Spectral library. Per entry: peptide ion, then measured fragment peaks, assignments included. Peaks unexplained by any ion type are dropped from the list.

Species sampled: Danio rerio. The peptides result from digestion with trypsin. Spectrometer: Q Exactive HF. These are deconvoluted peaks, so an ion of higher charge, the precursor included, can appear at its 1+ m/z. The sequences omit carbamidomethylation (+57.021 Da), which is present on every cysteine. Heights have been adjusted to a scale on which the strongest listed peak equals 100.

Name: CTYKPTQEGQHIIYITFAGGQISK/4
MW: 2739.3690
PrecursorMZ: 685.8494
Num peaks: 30
191.119 5 int(FA-CO)
201.124 17 int(IS)
219.113 5 int(FA)
221.129 11 int(TF-CO)
234.145 8 y2
243.110 8 int(GGQ)
249.124 5 int(TF)
262.087 6 b2
292.166 6 int(YK)
314.146 5 int(AGGQ)
347.230 7 y3
407.140 5 b3-H2O
425.151 5 b3
532.309 11 y5
589.331 82 y6
660.369 66 y7
770.367 6 b13-NH3²⁺
807.437 42 y8
908.482 25 y9
916.960 13 b15²⁺
1193.527 9 b10
1302.589 10 a11
1330.588 54 b11
1415.672 13 a12
1443.671 75 b12
1556.754 100 b13
1691.827 16 a14
1719.820 84 b14
1915.942 60 b16-H2O
1933.954 20 b16
Reliability: almost certain